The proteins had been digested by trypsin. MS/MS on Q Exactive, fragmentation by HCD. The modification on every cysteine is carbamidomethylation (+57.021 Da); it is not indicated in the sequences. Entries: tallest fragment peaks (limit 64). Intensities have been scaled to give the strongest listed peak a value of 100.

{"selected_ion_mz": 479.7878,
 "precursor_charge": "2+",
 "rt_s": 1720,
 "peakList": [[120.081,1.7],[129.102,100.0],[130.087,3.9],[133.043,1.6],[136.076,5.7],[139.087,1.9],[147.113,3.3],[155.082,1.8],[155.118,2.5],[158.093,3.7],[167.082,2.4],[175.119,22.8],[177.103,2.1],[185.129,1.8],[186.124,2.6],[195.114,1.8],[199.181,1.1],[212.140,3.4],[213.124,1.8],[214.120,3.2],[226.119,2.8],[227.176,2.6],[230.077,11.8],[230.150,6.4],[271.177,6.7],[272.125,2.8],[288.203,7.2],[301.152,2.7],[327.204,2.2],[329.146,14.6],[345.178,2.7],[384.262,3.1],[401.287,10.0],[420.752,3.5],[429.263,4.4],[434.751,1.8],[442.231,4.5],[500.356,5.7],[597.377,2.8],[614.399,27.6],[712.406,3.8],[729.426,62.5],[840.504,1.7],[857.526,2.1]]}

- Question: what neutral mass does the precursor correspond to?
  957.561 Da, which is the difference m/z − 1.00728 multiplied by 2.

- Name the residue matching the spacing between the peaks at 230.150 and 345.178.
  Here the gap is 115.028, a match for aspartate (D) with its residue mass of 115.027.

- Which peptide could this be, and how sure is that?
  TKDNVILR (confidence 0.99)

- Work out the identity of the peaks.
  158.09: y(1)-17 | 175.12: y(1) | 186.12: NV-28 internal | 199.18: IL-28 internal | 212.14: b(2)-18 | 213.12: b(2)-17 | 214.12: NV internal | 227.18: IL internal | 230.08: DN internal | 230.15: b(2) | 271.18: y(2)-17 | 288.20: y(2) | 327.20: NVI internal | 329.15: DNV internal | 345.18: b(3) | 384.26: y(3)-17 | 401.29: y(3) | 420.75: y(7)-17^2+ | 429.26: y(7)^2+ | 442.23: DNVI internal | 500.36: y(4) | 597.38: y(5)-17 | 614.40: y(5) | 712.41: y(6)-17 | 729.43: y(6) | 857.53: y(7)

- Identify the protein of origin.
  Outer membrane protein assembly factor BamA (TDE_2601, Q73JH4), residues 371 to 378.

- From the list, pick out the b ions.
  b2 and b3.